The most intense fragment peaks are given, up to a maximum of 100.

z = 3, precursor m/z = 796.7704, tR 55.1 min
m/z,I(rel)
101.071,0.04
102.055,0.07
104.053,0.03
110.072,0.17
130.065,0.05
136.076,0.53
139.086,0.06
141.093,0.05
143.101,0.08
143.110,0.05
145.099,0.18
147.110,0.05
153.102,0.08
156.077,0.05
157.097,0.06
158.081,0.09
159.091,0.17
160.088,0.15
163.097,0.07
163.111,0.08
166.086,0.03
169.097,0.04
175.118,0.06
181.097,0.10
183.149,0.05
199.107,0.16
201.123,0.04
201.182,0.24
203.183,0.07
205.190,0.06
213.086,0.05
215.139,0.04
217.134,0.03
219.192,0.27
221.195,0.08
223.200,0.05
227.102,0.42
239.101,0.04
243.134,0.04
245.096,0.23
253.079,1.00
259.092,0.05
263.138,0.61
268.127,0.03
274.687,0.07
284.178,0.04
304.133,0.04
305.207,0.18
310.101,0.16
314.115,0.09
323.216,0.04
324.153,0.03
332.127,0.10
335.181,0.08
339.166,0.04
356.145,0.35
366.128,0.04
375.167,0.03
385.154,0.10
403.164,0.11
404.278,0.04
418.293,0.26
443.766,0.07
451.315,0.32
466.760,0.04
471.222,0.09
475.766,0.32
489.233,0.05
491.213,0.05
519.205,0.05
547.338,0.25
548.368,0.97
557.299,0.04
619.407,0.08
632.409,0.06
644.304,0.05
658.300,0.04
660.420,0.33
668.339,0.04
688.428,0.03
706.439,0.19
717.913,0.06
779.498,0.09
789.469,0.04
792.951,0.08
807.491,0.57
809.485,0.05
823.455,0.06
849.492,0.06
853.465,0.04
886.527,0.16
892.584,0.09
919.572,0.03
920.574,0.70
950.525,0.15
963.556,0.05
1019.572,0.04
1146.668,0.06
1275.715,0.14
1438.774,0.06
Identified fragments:
| m/z | ion |
|---|---|
| 102.06 | imm(E) |
| 104.05 | imm(M) |
| 136.08 | imm(Y) |
| 274.69 | y2++ |
| 314.12 | int(PM[Oxidation]S-H2O) |
| 332.13 | int(PM[Oxidation]S) |
| 356.15 | int(PEE) |
| 403.16 | int(PM[Oxidation]SA) |
| 418.29 | b1 |
| 443.77 | y6-CH4SO++ |
| 451.32 | y1 |
| 466.76 | y6-H2O++ |
| 475.77 | y6++ |
| 519.21 | int(PEEY) |
| 547.34 | b2 |
| 548.37 | y2 |
| 557.30 | y7++ |
| 619.41 | y3 |
| 660.42 | b3 |
| 688.43 | y4-H2O |
| 706.44 | y4 |
| 779.50 | a4 |
| 807.49 | b4 |
| 853.47 | y5 |
| 886.53 | y6-CH4SO |
| 892.58 | a5 |
| 920.57 | b5 |
| 950.53 | y6 |
| 1146.67 | b7 |
| 1275.72 | b8 |
| 1438.77 | b9 |
Matches:
1) [iTRAQ8plex]-LELFLPEEYPM[Oxidation]SAPK[iTRAQ8plex] - 99%
Modifications: an iTRAQ 8-plex tag on the N-terminus, oxidation on M11 and an iTRAQ 8-plex tag on K15
Mass error: -0.6 ppm
Matched intensity: 48%
Cleavages seen: 13 of 14
Protein match: UBC core domain-containing protein (C7M84_007144, A0A3R7ML74)
Residues: 55-69
Species: Penaeus vannamei
Precursor neutral mass: 2387.289 Da
Residues whose order the peaks leave open: P6-E7

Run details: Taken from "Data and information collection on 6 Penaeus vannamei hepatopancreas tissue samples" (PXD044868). The sample under study is from Penaeus vannamei. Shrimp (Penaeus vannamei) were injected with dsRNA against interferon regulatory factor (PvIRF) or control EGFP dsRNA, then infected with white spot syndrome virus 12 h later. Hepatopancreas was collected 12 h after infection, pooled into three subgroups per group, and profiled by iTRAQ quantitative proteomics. Conditions of this sample: material: hepatopancreas; treatment: white spot syndrome virus infection; time: 12 h post infection. The proteins underwent trypsin digestion. Instrument for these spectra: Q Exactive HF.